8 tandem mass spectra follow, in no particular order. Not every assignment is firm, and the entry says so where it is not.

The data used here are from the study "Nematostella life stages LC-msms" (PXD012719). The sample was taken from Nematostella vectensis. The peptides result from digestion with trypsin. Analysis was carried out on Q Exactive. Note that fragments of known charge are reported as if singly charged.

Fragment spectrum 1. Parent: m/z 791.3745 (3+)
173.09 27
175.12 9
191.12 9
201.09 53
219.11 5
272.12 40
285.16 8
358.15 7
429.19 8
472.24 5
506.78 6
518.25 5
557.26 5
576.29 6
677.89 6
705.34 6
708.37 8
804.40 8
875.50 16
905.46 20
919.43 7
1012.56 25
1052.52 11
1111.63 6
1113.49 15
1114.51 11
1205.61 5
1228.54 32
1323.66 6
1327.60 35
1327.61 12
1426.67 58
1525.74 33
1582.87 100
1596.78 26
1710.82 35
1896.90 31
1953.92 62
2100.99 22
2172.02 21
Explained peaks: a2 = 173.09 | y1 = 175.12 | int AF-CO = 191.12 | b2 = 201.09 | int AF = 219.11 | b3 = 272.12 | int NAV = 285.16 | int GWN = 358.15 | int GWNA = 429.19 | y9++ = 557.26 | y4 = 576.29 | y5 = 705.34 | y6 = 804.40 | y7 = 919.43 | y10 = 1228.54 | y11 = 1327.60 | y12 = 1426.67 | y13 = 1525.74 | y14 = 1596.78 | y15 = 1710.82 | y16 = 1896.90 | y17 = 1953.92 | y18 = 2100.99 | y19 = 2172.02
Best hit: AEAFGWNAVVVDGHDVEQIC(cam)R
Confidence in the match: 99%
Elemental formula: C103H154N30O33S; Intensity explained: 68%; Residues whose order the peaks leave open: A1-E2, G13-H14, Q18-C20

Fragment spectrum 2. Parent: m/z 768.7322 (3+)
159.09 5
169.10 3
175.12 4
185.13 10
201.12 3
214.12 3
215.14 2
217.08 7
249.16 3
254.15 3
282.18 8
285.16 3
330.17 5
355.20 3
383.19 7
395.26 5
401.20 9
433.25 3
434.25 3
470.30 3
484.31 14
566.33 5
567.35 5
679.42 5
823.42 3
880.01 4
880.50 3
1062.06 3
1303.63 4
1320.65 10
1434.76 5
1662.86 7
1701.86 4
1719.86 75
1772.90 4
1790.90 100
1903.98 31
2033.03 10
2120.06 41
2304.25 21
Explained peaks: y1 = 175.12 | b2 = 185.13 | int LS = 201.12 | int TL = 215.14 | int SE = 217.08 | b3-H2O = 254.15 | int LSE = 330.17 | b4-H2O = 383.19 | b4 = 401.20 | y10-NH3 = 1303.63 | y10 = 1320.65 | y13 = 1662.86 | y14-H2O = 1701.86 | y14 = 1719.86 | y15-H2O = 1772.90 | y15 = 1790.90 | y16 = 1903.98 | y17 = 2033.03 | y18 = 2120.06
Best hit: ALSEIAGQTLPYETQEEIRR
Confidence in the match: 90%
Elemental formula: C99H162N28O35; Intensity explained: 75%; Residues whose order the peaks leave open: A1-L2, Q8-L10, P11-R19

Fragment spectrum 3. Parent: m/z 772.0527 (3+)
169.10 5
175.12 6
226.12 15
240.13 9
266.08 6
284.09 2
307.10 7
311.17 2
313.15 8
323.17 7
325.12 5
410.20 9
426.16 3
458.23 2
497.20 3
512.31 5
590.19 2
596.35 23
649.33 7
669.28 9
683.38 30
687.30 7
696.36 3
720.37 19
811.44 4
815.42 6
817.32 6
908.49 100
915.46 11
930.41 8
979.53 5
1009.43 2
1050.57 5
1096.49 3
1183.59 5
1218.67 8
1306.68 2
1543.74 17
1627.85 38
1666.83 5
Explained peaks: int PA = 169.10 | y1 = 175.12 | int PQ = 226.12 | int PAA = 240.13 | int PAAA = 311.17 | int PQS = 313.15 | int PPQ = 323.17 | int PPQS = 410.20 | b5-H2O = 426.16 | b6-H2O = 497.20 | y5 = 596.35 | b8-H2O = 669.28 | y6 = 683.38 | b8 = 687.30 | y7 = 811.44 | y8 = 908.49 | y9 = 979.53 | y10 = 1050.57 | b12 = 1096.49 | y12 = 1218.67 | y16 = 1627.85
Best hit: EGEAGAATPPQSPAAAPQSPPVQR
Confidence in the match: 90%
Elemental formula: C98H156N30O35; Intensity explained: 71%; Residues whose order the peaks leave open: E1-T8, P9-S12, P13-A14, P20-Q23

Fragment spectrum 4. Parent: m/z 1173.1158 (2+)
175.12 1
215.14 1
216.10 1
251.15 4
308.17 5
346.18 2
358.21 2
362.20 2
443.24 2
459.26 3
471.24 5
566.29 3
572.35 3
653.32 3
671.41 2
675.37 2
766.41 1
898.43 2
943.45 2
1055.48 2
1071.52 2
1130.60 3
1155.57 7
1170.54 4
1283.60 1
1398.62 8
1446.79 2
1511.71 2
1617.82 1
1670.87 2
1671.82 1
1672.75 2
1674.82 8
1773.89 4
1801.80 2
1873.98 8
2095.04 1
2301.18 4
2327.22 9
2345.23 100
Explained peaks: b3 = 346.18 | b4 = 459.26 | b5 = 572.35 | b6 = 671.41 | y6 = 675.37 | y14 = 1617.82 | b15 = 1670.87 | y15 = 1674.82 | y16 = 1773.89 | prec = 2345.23
Best hit: TPFLLVGTQVDLRDDQGTIEK
Confidence in the match: 90%
Elemental formula: C103H169N27O35; Intensity explained: 58%; Residues whose order the peaks leave open: T1-F3, T8-D15, Q16-K21

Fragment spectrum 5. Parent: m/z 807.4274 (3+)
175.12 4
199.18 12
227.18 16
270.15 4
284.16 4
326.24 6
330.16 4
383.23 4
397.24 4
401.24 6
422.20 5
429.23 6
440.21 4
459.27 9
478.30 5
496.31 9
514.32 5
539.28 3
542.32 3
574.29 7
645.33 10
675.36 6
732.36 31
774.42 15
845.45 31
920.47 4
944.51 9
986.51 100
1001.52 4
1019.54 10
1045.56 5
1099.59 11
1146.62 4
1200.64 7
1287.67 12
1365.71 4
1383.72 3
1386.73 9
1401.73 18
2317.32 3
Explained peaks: y1 = 175.12 | b3 = 330.16 | a4 = 401.24 | b4 = 429.23 | y4 = 459.27 | a5 = 514.32 | b5 = 542.32 | y5 = 574.29 | y6 = 645.33 | y7 = 732.36 | y8 = 845.45 | b8 = 920.47 | y9 = 944.51 | b9-H2O = 1001.52 | b9 = 1019.54 | y10 = 1045.56 | y11 = 1146.62 | y14-H2O = 1383.72 | y14 = 1401.73
Best hit: LTDVLSYQVPGTTTVLSADNGIR
Confidence in the match: 99%
Elemental formula: C105H174N28O37; Intensity explained: 42%; Residues whose order the peaks leave open: L1-D3, S6-Q8, P10-T12, N20-I22

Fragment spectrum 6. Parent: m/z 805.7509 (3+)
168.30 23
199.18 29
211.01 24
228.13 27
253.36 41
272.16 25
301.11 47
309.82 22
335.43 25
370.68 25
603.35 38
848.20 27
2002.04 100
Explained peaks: int NI = 228.13 | b3 = 301.11 | y5 = 603.35 | y18 = 2002.04
Best hit: DANIVELSGKLEDSNNLVESLR
Confidence in the match: 60%

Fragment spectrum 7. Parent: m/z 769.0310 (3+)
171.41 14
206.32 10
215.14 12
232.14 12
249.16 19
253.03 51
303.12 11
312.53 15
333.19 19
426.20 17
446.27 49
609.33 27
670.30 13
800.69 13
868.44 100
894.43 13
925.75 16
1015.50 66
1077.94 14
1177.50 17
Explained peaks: a2 = 215.14 | y2 = 232.14 | y3 = 333.19 | b4-H2O = 426.20 | y4 = 446.27 | y5 = 609.33 | y7 = 868.44 | y8 = 1015.50 | b10 = 1177.50
Best hit: ELNSEQDVFDIFVC(cam)YLTGR
Confidence in the match: 90%
Elemental formula: C102H153N25O34S; Intensity explained: 63%; Residues whose order the peaks leave open: E1-D10, V13-C14, G18-R19

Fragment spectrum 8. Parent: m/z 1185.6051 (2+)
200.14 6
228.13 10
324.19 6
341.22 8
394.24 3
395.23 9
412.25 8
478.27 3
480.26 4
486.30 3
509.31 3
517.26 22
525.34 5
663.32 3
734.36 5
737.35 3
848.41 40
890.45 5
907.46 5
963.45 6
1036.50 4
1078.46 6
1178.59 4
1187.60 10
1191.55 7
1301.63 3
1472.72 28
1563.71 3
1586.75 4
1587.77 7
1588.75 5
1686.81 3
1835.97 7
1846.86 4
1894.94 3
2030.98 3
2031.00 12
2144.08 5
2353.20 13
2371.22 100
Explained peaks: a2 = 200.14 | b2 = 228.13 | b3-NH3 = 324.19 | b3 = 341.22 | b4-H2O = 394.24 | b4-NH3 = 395.23 | b4 = 412.25 | y5 = 517.26 | b5 = 525.34 | y8 = 848.41 | y9 = 963.45 | y10 = 1078.46 | y11 = 1191.55 | y14 = 1472.72 | y15 = 1586.75 | y15 isotope = 1587.77
Best hit: QVLALC(cam)VNPALLDDPSFPSDAK
Confidence in the match: 99%
Elemental formula: C105H168N26O34S; Intensity explained: 45%; Residues whose order the peaks leave open: Q1-V2, C6-V7, P9-L11, P15-F17, P18-K22